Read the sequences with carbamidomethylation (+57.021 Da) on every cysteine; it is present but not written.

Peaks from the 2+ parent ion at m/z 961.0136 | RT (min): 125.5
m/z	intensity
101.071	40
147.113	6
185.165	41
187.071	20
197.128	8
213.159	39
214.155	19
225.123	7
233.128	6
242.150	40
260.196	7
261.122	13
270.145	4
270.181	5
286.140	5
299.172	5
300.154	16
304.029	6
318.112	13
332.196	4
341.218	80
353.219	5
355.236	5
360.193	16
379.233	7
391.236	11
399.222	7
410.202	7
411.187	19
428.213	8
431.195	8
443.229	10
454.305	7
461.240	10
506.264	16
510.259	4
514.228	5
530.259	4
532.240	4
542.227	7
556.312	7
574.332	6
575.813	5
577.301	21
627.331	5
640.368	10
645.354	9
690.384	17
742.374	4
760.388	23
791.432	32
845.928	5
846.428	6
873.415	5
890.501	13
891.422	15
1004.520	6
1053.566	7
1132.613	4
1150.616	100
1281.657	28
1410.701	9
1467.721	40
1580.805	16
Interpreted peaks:
101.071  immonium Q
147.113  y(1)
185.165  a(2)
187.071  internal GE
213.159  b(2)
214.155  internal LQ-CO
233.128  internal PY-CO
242.150  internal LQ
260.196  y(2)
261.122  internal PY
299.172  internal QLG
300.154  internal LGE
318.112  internal GEM
341.218  b(3)
355.236  internal LQL
360.193  internal PYV
391.236  y(3)
428.213  internal QLGE
431.195  internal LGEM
454.305  b(4)
461.240  internal PYVT
506.264  y(4)
575.813  y(10)++
577.301  y(5)
640.368  b(6)
690.384  y(6)
791.432  y(7)
845.928  y(15)-H2O++
846.428  y(15)-NH3++
890.501  y(8)
1053.566  y(9)
1132.613  y(10)-H2O
1150.616  y(10)
1281.657  y(11)
1410.701  y(12)
1467.721  y(13)
1580.805  y(14)
Rank 1: VLQLGEMPYVTLADMLK (99%)
Modifications: none
Formula: C87H145N19O25S2
Theoretical neutral mass: 1920.0100 Da
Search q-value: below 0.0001
From protein: Ferritin-like protein (napA, A0AAI8MLH8)
Position in protein: 59-75
Neutral mass: 1920.013 Da
Order taken from the database: V1-L2

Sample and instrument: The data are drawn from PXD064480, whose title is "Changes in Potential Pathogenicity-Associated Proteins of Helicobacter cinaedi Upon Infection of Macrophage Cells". Organism: Helicobacter cinaedi CCUG 18818 = ATCC BAA-847. Digestion of the proteins employed trypsin. Acquisition was done on Q Exactive HF.